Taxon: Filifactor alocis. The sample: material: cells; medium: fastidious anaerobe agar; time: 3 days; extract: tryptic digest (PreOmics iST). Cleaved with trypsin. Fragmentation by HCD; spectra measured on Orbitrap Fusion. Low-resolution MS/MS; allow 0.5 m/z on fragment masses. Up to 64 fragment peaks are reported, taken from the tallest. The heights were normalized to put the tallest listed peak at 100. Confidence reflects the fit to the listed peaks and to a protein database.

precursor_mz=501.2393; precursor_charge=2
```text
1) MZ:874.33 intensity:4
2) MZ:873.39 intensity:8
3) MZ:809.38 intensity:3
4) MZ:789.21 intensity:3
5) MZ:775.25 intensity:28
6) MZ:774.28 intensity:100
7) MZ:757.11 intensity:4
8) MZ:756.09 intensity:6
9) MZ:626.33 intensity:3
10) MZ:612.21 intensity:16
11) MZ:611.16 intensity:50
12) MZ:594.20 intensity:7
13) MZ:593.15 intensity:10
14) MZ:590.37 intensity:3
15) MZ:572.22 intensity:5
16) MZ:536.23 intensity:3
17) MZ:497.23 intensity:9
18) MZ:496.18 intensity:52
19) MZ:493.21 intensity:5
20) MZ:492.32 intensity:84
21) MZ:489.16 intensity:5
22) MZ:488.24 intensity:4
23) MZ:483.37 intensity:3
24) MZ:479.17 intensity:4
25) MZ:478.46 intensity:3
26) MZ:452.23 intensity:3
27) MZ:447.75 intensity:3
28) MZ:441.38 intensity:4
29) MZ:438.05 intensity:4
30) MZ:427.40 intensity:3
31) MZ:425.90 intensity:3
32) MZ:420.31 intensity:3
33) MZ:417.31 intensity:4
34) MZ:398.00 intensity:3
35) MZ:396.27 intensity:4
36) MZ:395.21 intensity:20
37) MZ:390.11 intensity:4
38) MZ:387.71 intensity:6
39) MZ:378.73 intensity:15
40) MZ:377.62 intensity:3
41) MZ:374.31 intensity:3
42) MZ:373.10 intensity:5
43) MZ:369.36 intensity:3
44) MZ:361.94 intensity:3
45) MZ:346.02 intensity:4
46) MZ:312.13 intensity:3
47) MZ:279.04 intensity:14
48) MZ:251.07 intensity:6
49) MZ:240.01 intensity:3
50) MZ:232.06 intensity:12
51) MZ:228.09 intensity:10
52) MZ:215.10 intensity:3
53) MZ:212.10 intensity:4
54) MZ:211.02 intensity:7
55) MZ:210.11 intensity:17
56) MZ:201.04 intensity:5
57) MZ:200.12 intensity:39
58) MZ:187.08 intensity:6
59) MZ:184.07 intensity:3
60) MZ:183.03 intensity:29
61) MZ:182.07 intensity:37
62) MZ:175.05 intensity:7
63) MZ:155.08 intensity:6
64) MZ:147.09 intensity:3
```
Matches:
- QVYDTYGR | 99%
Modifications: none
Intensity explained: 69%
Bond coverage: 7 of 7
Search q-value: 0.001
Source protein: 3-oxoacyl-[acyl-carrier-protein] reductase (HMPREF0389_00904, D6GQC9)
Protein positions: 73-80
Taxon: Filifactor alocis
Measured neutral mass: 1000.464 Da
Stretches of unproven order: none
Marked peaks:
  774.28 y6
  492.32 p-18^2
  496.18 y4
  611.16 y5
  200.12 a2
  775.25 y6 13C
  395.21 y3
  210.11 b2-18
  612.21 y5 13C
  378.73 y6-18^2
  232.06 y2
  228.09 b2
  593.15 y5-18
  497.23 y4 13C
  873.39 y7
  175.05 y1
  489.16 b4-17
  373.10 b3-18
  396.27 y3 13C
  479.17 y4-17
  488.24 b4-18
  874.33 y7 13C
  215.10 y2-17
  809.38 b7-18